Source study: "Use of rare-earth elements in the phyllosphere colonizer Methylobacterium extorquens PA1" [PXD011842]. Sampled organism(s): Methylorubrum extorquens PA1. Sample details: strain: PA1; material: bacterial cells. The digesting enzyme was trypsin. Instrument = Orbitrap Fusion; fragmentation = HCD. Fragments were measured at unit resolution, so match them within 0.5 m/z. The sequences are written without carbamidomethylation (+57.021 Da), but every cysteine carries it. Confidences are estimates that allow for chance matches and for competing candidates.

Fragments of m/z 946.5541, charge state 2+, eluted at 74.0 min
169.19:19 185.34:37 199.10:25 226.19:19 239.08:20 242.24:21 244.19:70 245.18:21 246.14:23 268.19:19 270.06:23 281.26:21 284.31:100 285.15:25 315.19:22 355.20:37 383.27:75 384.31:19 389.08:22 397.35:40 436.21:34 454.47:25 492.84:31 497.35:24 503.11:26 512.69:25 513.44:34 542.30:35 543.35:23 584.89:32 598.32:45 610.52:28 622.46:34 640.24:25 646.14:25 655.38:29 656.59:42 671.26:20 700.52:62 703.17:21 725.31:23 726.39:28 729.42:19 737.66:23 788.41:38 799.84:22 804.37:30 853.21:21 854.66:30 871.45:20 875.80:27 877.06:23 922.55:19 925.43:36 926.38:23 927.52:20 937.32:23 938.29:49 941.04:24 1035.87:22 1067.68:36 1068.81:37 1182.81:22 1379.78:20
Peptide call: LAVVLNTNGGVAQIGLQPK
Certainty: confident
Other contenders: none found
Mods: none
Matched intensity: 27%
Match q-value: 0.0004
Measured neutral mass: 1891.094 Da
Stretches of unproven order: L1-A2, L5-N6, T7-N8, G9-V11, A12-Q13, G15-Q17, P18-K19
Fragment assignments: 185.34 b2, 226.19 y2-H2O, 244.19 y2, 284.31 b3, 383.27 b4, 384.31 b4 M+1, 542.30 y5, 610.52 b6, 655.38 y6, 854.66 y8, 922.55 b10-NH3, 1067.68 y11, 1379.78 y14-NH3 or a15